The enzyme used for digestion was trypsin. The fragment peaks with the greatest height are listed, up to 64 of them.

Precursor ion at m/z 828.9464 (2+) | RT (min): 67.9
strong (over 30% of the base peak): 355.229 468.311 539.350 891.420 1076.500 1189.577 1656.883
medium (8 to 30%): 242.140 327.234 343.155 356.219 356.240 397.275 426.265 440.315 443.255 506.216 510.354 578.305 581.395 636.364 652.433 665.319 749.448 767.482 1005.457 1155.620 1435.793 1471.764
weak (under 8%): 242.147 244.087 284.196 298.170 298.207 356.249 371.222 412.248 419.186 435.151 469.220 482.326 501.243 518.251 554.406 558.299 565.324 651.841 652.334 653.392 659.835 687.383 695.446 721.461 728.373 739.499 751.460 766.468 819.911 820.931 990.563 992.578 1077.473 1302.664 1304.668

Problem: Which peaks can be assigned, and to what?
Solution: y4 (518.251); y5 (665.319); y7 (891.420); y8 (1005.457); y9 (1076.500); y10 (1189.577); y11 (1302.664); y11++ (651.841); b3 (242.147); b4 (355.229); b5 (468.311); b6 (581.395); b7 (652.433); b8 (766.468); b10 (992.578); y13-NH3++ (728.373); b8-NH3 (749.448); a4 (327.234); p (1656.883); IGI internal (284.196); IGII internal (397.275)

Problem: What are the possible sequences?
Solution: AIGIIIANPEFEDVR
Certainty: 0.99
Next best: none

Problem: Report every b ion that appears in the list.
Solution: b3, b4, b5, b6, b7, b8 and b10.

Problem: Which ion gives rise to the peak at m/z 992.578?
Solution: Identity of m/z 992.578: b10 - the first 10 residues (AIGIIIANPE), charge 1+.

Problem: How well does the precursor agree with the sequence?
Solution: By calculation the m/z is 828.9514, which means an error of -6.0 ppm.

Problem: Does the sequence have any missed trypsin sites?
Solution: No, none.